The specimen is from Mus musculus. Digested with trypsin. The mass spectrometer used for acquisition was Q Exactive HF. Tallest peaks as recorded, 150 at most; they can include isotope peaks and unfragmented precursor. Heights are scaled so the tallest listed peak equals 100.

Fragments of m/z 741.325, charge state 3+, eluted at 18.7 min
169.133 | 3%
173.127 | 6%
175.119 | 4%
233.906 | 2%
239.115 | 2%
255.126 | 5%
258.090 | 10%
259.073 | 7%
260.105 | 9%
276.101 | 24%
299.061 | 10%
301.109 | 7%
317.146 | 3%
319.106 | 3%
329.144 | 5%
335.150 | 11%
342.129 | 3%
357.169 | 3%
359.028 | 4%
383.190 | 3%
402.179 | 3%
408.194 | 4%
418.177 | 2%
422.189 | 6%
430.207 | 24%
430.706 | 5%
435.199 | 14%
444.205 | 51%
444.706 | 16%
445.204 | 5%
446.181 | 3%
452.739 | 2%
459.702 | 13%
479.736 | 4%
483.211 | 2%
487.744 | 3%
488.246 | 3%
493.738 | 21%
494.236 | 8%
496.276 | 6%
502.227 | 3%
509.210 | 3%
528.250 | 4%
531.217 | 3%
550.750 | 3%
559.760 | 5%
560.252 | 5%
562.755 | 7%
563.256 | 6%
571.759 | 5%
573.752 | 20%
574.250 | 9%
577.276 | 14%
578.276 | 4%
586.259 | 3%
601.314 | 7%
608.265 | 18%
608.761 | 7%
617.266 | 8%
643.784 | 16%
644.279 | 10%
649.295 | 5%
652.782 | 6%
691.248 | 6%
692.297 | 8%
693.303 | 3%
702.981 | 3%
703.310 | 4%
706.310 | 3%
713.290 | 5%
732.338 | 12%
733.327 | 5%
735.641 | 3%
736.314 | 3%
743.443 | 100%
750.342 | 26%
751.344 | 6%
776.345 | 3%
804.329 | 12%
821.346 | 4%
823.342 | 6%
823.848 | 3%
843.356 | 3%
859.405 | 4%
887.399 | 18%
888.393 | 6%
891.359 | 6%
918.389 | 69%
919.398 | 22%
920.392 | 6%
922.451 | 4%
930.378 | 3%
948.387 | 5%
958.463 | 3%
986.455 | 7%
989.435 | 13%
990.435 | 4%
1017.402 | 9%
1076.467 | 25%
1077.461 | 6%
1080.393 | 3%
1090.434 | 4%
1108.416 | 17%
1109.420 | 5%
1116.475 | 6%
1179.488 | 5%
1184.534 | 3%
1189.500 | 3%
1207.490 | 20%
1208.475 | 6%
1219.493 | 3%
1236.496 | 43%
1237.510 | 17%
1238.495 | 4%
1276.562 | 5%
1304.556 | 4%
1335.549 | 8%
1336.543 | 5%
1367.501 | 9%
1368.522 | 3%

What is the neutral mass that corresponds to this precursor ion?
A neutral mass of 2220.953 Da follows from (m/z − 1.00728) × 3.

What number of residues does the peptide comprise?
Peptide length = 18 residues.

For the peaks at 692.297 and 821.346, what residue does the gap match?
Delta = 129.049; match: glutamate (E) (residue mass 129.043).

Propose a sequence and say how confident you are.
#1 DRETFTHVC(+57.02)SAPEDIEC(+57.02)R (99%)

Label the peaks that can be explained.
175.119 is y1 | 239.115 is int. TH | 260.105 is int. VC(+57.02) | 319.106 is int. C(+57.02)SA | 335.150 is y2 | 342.129 is int. PED | 402.179 is y6-H2O 2+ | 418.177 is int. VC(+57.02)SA | 435.199 is b7-H2O 2+ | 444.205 is b7 2+ | 444.706 is b7 2+ isotope | 445.204 is b7 2+ 2nd isotope | 446.181 is y3-H2O | 459.702 is y7 2+ | 493.738 is b8 2+ | 494.236 is b8 2+ isotope | 502.227 is b4 | 560.252 is y4-NH3 | 573.752 is b9 2+ | 574.250 is b9 2+ isotope | 577.276 is y4 | 578.276 is y4 isotope | 608.265 is b10-H2O 2+ | 608.761 is b10-H2O 2+ isotope | 617.266 is b10 2+ | 643.784 is b11-H2O 2+ | 649.295 is b5 | 652.782 is b11 2+ | 692.297 is y5 | 693.303 is y5 isotope | 702.981 is y17 3+ | 703.310 is y17 3+ isotope | 732.338 is b6-H2O | 733.327 is b6-NH3 | 735.641 is prec-NH3 3+ | 750.342 is b6 | 751.344 is b6 isotope | 804.329 is y6-NH3 | 821.346 is y6 | 823.342 is b14 2+ | 823.848 is b14 2+ isotope | 859.405 is a7 | 887.399 is b7 | 918.389 is y7 | 919.398 is y7 isotope | 986.455 is b8 | 989.435 is y8 | 990.435 is y8 isotope | 1076.467 is y9 | 1077.461 is y9 isotope | 1219.493 is y10-NH3 | 1236.496 is y10 | 1304.556 is b11 | 1335.549 is y11 | 1336.543 is y11 isotope